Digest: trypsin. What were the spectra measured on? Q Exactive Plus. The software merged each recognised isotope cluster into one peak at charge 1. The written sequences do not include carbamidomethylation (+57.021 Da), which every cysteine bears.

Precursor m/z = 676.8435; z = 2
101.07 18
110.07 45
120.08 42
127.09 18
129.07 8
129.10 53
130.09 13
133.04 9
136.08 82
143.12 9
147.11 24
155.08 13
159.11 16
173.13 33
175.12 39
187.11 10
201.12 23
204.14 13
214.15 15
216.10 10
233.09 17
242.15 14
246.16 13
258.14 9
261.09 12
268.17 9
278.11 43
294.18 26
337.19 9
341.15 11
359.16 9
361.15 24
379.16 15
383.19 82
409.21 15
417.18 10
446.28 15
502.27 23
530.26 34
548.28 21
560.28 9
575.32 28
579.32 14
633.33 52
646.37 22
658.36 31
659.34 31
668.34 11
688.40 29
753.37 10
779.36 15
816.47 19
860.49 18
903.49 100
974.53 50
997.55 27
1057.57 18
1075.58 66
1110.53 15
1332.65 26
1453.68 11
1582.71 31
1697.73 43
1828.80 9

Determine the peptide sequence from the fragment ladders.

The precursor at m/z 676.8435, charge 2+, has a neutral mass of 1351.672 Da.

y ladder as read from the C-terminus, with water plus a proton (19.018) as the base:
y1 175.12: +156.10 = R
y2 246.16: +71.04 = A
y4 446.28: +200.12 = a gap that may be L/I + S, or T + V (this step gives no order)
y5 575.32: +129.04 = E
y6 688.40: +113.08 = L/I
y7 816.47: +128.07 = Q
y8 903.49: +87.02 = S
y9 974.53: +71.04 = A
y10 1075.58: +101.05 = T
Taking the last y ion from MH+ leaves 277.10 = a gap that may be N + Y (this step gives no order)

b series, reading in from the N-terminus, initial value a proton (1.007):
b2 278.11: +277.10 = a gap that may be N + Y (this step gives no order)
b3 379.16: +101.05 = T

From these steps alone: (277.10 Da)TASQLE(200.12 Da)AR. I and L are not distinguished.

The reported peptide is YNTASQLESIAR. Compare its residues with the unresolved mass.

YN accounts for the 277.10 gap (calc. 277.106).
SI accounts for the 200.12 gap (calc. 200.116).
Whole peptide: calculated 1351.673 Da, measured 1351.672.

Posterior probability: 99%
Peak assignments:
| m/z | ion |
|---|---|
| 101.07 | imm(Q) |
| 136.08 | imm(Y) |
| 175.12 | y(1) |
| 246.16 | y(2) |
| 261.09 | b(2)-NH3 |
| 278.11 | b(2) |
| 361.15 | b(3)-H2O |
| 379.16 | b(3) |
| 446.28 | y(4) |
| 575.32 | y(5) |
| 668.34 | precursor-NH3²⁺ |
| 688.40 | y(6) |
| 816.47 | y(7) |
| 903.49 | y(8) |
| 974.53 | y(9) |
| 1057.57 | y(10)-H2O |
| 1075.58 | y(10) |